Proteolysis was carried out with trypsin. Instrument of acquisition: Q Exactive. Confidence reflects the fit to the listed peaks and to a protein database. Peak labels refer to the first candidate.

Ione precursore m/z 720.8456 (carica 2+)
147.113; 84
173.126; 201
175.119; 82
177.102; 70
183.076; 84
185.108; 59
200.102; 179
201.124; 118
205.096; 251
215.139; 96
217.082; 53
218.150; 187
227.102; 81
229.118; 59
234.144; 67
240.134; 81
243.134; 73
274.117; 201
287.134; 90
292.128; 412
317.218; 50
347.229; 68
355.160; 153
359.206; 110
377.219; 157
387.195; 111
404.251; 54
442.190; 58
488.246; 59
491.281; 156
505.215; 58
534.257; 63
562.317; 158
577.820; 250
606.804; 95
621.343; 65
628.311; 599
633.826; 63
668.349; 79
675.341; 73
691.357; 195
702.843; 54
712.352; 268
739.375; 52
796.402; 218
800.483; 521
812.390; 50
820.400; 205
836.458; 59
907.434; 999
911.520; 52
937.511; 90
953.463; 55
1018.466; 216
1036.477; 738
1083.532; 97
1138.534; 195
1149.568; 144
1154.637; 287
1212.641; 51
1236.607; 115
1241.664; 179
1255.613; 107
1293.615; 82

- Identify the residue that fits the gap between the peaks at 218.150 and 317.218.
  The gap equals 99.068 and corresponds to valine (V), which has a residue mass of 99.068.

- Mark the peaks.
  147.11 y1, 218.15 y2, 317.22 y3, 404.25 y4, 491.28 y5, 562.32 y6, 691.36 y7, 820.40 y8, 907.43 y9, 1036.48 y10, 1149.57 y11, 1236.61 y12, 1293.62 y13, 205.10 b2, 292.13 b3, 534.26 b5, 201.12 y2-NH3, 1018.47 y10-H2O, 274.12 b3-H2O, 177.10 a2, 215.14 internal-LE-CO, 217.08 internal-ES, 243.13 internal-LE

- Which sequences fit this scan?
  FGSLESEEASSVAK - very strong
Apparently also in the isolation window: AQSPEQPGSVILSK [z=2] - 200.10 b2, 234.14 y2, 287.13 b3, 347.23 y3, 800.48 y8, 1154.64 y11, 1241.66 y12